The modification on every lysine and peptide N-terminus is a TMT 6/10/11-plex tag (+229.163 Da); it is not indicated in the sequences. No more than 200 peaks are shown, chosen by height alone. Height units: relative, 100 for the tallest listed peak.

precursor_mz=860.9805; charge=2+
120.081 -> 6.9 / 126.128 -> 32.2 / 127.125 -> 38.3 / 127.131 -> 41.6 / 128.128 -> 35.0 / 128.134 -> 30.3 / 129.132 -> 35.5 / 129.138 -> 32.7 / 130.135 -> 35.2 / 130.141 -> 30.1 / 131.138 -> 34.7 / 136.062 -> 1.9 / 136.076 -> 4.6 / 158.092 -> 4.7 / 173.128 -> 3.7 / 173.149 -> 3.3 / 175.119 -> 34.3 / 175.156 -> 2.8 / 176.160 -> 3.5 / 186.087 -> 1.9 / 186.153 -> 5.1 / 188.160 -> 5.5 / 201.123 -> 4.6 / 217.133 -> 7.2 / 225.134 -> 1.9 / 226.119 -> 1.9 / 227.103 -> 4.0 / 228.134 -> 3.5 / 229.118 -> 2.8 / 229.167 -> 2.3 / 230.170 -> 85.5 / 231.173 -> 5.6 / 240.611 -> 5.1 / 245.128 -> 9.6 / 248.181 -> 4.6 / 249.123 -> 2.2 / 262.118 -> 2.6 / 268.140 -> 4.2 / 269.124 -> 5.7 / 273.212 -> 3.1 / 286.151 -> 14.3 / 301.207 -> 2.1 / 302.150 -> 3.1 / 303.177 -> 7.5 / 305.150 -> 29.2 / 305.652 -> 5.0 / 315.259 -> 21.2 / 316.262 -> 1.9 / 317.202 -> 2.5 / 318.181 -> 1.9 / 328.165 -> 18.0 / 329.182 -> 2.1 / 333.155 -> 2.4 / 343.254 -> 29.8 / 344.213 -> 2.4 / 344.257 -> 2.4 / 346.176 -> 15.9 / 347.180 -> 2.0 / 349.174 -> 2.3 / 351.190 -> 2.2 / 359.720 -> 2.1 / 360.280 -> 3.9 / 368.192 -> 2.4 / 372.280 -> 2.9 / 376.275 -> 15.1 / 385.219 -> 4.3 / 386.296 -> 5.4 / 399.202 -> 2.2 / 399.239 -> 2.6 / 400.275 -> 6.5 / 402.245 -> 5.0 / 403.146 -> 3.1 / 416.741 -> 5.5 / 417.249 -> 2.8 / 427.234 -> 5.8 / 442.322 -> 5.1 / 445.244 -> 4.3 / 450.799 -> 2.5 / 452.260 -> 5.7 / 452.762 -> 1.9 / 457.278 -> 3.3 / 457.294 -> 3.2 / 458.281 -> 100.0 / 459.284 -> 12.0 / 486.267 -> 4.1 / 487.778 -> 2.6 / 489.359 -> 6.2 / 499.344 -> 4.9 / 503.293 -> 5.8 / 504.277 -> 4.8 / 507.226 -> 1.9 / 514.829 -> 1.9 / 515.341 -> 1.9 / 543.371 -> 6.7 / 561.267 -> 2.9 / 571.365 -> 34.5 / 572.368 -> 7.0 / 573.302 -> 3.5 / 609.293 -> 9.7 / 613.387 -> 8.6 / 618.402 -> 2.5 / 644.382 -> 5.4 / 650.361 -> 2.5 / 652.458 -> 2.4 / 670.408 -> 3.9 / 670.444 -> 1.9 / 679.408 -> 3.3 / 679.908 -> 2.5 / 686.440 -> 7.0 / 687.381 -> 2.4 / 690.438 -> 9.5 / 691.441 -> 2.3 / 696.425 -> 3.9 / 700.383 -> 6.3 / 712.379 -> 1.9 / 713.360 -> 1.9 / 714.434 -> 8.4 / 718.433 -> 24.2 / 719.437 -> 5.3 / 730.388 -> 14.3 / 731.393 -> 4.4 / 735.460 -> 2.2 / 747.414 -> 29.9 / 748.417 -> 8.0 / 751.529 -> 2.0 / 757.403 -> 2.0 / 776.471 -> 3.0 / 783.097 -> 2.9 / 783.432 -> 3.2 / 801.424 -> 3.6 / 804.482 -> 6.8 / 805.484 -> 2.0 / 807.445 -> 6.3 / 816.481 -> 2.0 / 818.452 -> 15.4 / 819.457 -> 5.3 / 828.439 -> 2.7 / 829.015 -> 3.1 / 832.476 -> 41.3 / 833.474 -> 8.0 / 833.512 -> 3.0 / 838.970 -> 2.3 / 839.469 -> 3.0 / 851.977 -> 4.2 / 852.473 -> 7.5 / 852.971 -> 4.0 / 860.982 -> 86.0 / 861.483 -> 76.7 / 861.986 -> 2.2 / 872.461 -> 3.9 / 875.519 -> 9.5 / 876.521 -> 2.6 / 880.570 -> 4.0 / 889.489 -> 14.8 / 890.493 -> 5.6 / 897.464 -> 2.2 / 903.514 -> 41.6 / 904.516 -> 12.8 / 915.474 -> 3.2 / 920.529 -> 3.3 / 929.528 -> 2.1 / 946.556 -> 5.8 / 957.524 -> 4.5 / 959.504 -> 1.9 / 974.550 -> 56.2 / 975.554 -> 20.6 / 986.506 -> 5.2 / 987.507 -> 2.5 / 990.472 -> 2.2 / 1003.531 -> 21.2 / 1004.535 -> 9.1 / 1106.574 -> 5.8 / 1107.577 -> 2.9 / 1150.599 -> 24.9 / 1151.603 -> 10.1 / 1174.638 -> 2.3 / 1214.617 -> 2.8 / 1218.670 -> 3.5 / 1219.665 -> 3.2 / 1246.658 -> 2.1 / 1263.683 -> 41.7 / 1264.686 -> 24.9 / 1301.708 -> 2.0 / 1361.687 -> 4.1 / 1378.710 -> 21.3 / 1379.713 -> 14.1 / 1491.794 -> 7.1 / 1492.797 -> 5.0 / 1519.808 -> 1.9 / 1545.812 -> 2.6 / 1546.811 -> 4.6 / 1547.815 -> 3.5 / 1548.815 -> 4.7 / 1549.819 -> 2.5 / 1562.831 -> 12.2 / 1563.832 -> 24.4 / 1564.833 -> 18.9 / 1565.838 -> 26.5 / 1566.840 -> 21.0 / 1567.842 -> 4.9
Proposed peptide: LDLFNAAPFTVQR
Certainty: 0.99
Modified residues: only the fixed ones | Elemental formula: C77[13C]4H126N19[15N]O21 | Monoisotopic mass: 1719.9511 Da | Precursor error: -2.7 ppm | Intensity explained: 76% | Cleavages seen: 12 of 12 | Species: Drosophila melanogaster | Neutral mass: 1719.946 Da | Order taken from the database: none
Peak annotations: 175.12 y1 | 303.18 y2 | 402.25 y3 | 503.29 y4 | 650.36 y5 | 747.41 y6 | 818.45 y7 | 889.49 y8 | 445.24 y8^2 | 1003.53 y9 | 1150.60 y10 | 1263.68 y11 | 1378.71 y12 | 343.25 b1 | 458.28 b2 | 571.37 b3 | 718.43 b4 | 832.48 b5 | 903.51 b6 | 974.55 b7 | 1218.67 b9 | 158.09 y1-NH3 | 286.15 y2-NH3 | 385.22 y3-NH3 | 486.27 y4-NH3 | 730.39 y6-NH3 | 801.42 y7-NH3 | 872.46 y8-NH3 | 986.51 y9-NH3 | 1246.66 y11-NH3 | 1361.69 y12-NH3 | 957.52 b7-NH3 | 1301.71 b10-H2O | 315.26 a1 | 543.37 a3 | 690.44 a4 | 804.48 a5 | 875.52 a6 | 946.56 a7 | 851.98 p-H2O^2 | 852.47 p-NH3^2 | 860.98 p^2 | 173.13 int. TV-CO | 186.09 int. NA | 201.12 int. TV | 217.13 int. PF-CO | 228.13 int. VQ | 229.12 int. DL | 245.13 int. PF | 249.12 int. FT | 262.12 int. FN | 328.17 int. PFT-H2O | 329.18 int. TVQ | 333.16 int. FNA | 346.18 int. PFT | 573.30 int. PFTVQ | 120.08 Imm-F | 230.17 intact tag | 126.13 reporter ion | 127.13 reporter ion | 127.13 reporter ion | 128.13 reporter ion | 128.13 reporter ion | 129.13 reporter ion | 129.14 reporter ion | 130.14 reporter ion | 130.14 reporter ion | 131.14 reporter ion | 231.17 intact tag+i | 316.26 a1+i | 344.26 b1+i | 347.18 int. PFT+i | 459.28 b2+i | 572.37 b3+i | 691.44 a4+i | 719.44 b4+i | 731.39 y6-NH3+i | 748.42 y6+i | 805.48 a5+i | 819.46 y7+i | 833.47 b5+i | 852.97 p-NH3^2+i | 861.48 p^2+i | 861.99 p^2+2i | 876.52 a6+i | 890.49 y8+i | 904.52 b6+i | 975.55 b7+i | 987.51 y9-NH3+i | 1004.54 y9+i | 1151.60 y10+i | 1219.67 b9+i | 1264.69 y11+i | 1379.71 y12+i

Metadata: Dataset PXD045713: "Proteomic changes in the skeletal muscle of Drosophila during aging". Sample species: Drosophila melanogaster. Sample conditions: run type: fraction series; strain: w1118; material: thorax (skeletal muscle), male; mixed conditions: age 1 week and 8 weeks; fraction: 14. Proteolysis: trypsin. Instrument used: Orbitrap Fusion. Fragmentation used: HCD.